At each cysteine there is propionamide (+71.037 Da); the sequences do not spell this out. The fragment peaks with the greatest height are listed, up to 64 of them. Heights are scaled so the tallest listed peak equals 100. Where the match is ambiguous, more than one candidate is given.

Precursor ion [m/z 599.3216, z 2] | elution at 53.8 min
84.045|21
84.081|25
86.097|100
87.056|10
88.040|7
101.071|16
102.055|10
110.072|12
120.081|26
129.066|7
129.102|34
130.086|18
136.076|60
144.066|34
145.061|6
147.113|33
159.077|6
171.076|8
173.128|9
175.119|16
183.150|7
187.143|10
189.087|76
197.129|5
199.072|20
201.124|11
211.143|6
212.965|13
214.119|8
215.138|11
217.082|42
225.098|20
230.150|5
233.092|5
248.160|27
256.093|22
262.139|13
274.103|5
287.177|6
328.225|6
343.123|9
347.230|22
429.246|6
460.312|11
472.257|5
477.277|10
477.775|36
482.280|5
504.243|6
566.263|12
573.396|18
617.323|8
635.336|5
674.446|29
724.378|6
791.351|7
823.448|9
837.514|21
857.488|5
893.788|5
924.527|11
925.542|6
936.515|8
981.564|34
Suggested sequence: DTGSYTLLVTK
Conf.: 99%
Modifications: none
Bond coverage: 9 of 10
Order not fixed by the main ion series: D1-T2
Interpreted peaks: {"84.081": "imm. K-NH3", "86.097": "imm. L/I", "88.040": "a1", "129.102": "y1-H2O", "130.086": "y1-NH3", "136.076": "imm. Y", "145.061": "internal GS", "147.113": "y1", "159.077": "internal TG", "173.128": "internal VT-CO", "187.143": "internal TL-CO", "189.087": "a2", "197.129": "internal TL-H2O", "199.072": "b2-H2O", "201.124": "internal VT", "215.138": "internal TL", "217.082": "b2", "230.150": "y2-H2O", "248.160": "y2", "256.093": "b3-H2O", "274.103": "b3", "328.225": "internal TLL", "343.123": "b4-H2O", "347.230": "y3", "460.312": "y4", "482.280": "y9-H2O^2", "573.396": "y5", "674.446": "y6", "837.514": "y7", "924.527": "y8", "981.564": "y9"}

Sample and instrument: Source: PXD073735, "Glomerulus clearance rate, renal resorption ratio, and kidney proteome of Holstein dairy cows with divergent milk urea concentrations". Organism(s): Bos taurus. Sample conditions: strain: German Holstein; material: kidney cortex and medulla; medium: total mixed ration, 15% crude protein. Proteins were subjected to digestion with trypsin. The measurements were made on Q Exactive HF.